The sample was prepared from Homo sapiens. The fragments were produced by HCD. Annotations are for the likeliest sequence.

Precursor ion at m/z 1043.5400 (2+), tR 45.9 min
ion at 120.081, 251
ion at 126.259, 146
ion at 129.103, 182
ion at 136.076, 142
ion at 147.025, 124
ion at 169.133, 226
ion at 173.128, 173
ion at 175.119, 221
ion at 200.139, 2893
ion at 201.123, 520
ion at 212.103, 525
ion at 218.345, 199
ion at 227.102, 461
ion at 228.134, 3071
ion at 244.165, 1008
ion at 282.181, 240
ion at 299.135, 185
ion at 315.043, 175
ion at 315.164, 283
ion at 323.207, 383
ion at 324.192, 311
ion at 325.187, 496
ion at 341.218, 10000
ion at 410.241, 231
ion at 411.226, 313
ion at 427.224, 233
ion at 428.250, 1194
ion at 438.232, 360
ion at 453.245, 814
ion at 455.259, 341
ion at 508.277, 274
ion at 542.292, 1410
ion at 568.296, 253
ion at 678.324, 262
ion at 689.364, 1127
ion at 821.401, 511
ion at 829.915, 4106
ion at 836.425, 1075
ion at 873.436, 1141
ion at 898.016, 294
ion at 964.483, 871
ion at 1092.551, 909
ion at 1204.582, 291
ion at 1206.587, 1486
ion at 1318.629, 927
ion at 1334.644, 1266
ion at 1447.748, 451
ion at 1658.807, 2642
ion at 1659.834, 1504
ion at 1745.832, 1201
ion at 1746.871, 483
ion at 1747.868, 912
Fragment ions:
120.08  Imm-F
129.10  y1-H2O
173.13  internal LS-CO
200.14  a2
201.12  internal LS
212.10  internal PN
228.13  b2
244.17  y2
299.14  internal SPN
323.21  b3-H2O
324.19  b3-NH3
325.19  internal PNL
341.22  b3
410.24  b4-H2O
411.23  b4-NH3
428.25  b4
438.23  y4-NH3
453.25  internal PNLQ
455.26  y4
508.28  b5-NH3
542.29  y5
689.36  y6
821.40  y14-NH3^2+
829.92  y14^2+
836.43  y7
873.44  y15^2+
964.48  y8
1092.55  y9
1206.59  y10
1334.64  y11
1447.75  y12
1658.81  y14
Shortlist:
  NLLSPNLQNQQFFSNPPK, probability 99%
Modifications: none
Molecular formula: C94H144N26O28
Calculated monoisotopic mass: 2085.0643 Da
Explained intensity: 83%
Protein match: Signal transducer and activator of transcription 2 (STAT2, P52630)
Residues: 473-490
Taxon: Homo sapiens
Precursor neutral mass: 2085.065 Da
Order taken from the database: N1-L2, P5-N6, N15-P16, P17-K18